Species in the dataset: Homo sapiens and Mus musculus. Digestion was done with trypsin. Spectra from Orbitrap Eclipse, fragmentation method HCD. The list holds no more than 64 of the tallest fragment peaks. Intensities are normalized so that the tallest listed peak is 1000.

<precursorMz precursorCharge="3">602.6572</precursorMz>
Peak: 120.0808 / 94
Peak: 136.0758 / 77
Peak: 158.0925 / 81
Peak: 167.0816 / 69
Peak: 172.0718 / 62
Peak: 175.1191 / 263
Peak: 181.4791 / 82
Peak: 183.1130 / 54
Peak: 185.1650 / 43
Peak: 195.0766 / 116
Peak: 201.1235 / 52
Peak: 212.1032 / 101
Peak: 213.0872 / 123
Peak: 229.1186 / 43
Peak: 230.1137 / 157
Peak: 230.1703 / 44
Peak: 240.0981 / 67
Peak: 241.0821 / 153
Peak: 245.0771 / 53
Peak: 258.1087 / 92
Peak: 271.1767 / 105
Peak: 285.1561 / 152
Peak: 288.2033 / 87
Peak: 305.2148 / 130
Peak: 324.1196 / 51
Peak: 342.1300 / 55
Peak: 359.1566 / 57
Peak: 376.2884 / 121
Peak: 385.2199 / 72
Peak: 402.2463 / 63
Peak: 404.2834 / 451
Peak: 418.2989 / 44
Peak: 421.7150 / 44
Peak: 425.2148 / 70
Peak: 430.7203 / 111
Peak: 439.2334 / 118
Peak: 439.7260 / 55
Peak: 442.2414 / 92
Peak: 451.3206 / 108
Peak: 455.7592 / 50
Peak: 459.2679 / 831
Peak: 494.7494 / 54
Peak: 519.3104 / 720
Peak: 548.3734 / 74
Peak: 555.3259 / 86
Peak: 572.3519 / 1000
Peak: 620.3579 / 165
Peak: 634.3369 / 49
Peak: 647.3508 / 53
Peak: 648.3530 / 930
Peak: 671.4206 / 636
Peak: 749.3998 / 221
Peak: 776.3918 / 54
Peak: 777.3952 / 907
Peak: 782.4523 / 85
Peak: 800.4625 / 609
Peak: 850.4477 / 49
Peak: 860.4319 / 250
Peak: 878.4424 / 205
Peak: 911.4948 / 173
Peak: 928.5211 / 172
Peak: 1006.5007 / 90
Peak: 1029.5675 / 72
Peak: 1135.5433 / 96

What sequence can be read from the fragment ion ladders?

Taking the precursor at m/z 602.6572 with its charge of 3+, we get a neutral mass of 1804.950 Da.

y ladder from the C-terminus, baseline water + proton = 19.018:
y1 175.1191: +156.1013 = R
y2 288.2033: +113.0842 = L/I
y3 402.2463: +114.0430 = N
y4 459.2679: +57.0216 = G
y5 572.3519: +113.0840 = L/I
y6 671.4206: +99.0687 = V
y7 800.4625: +129.0419 = E
y8 928.5211: +128.0586 = Q
y9 1029.5675: +101.0464 = T
From the final y ion to the whole peptide (MH+): 776.39 = a gap that this step does not resolve

With a proton (1.007) as the starting point, the b ladder from the N-terminus reads:
b1 404.2834: +403.2761 = V with the terminal +304.21
b2 519.3104: +115.0270 = D
b3 648.3530: +129.0426 = E
b4 777.3952: +129.0422 = E
b5 878.4424: +101.0472 = T
b6 1006.5007: +128.0583 = Q
b7 1135.5433: +129.0426 = E

(tmtpro)-VDEETQEVLGNLR is the matched peptide, and its calculated mass is 1804.949 Da. Telling L from I takes more than these masses.

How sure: very high
Marked peaks:
158.0925 y1-NH3
172.0718 internal GN
175.1191 y1
201.1235 internal EV-CO
212.1032 internal TQ-H2O
229.1186 internal EV
230.1137 internal TQ
240.0981 internal QE-H2O
245.0771 internal DE
258.1087 internal QE
271.1767 y2-NH3
285.1561 internal LGN
288.2033 y2
305.2148 tag ion
359.1566 internal ETQ
376.2884 a1
385.2199 y3-NH3
402.2463 y3
404.2834 b1
442.2414 y4-NH3
455.7592 y8-H2O++
459.2679 y4
519.3104 b2
555.3259 y5-NH3
572.3519 y5
620.3579 a3
648.3530 b3
671.4206 y6
749.3998 a4
777.3952 b4
782.4523 y7-H2O
800.4625 y7
850.4477 a5
860.4319 b5-H2O
878.4424 b5
911.4948 y8-NH3
928.5211 y8
1006.5007 b6
1029.5675 y9
1135.5433 b7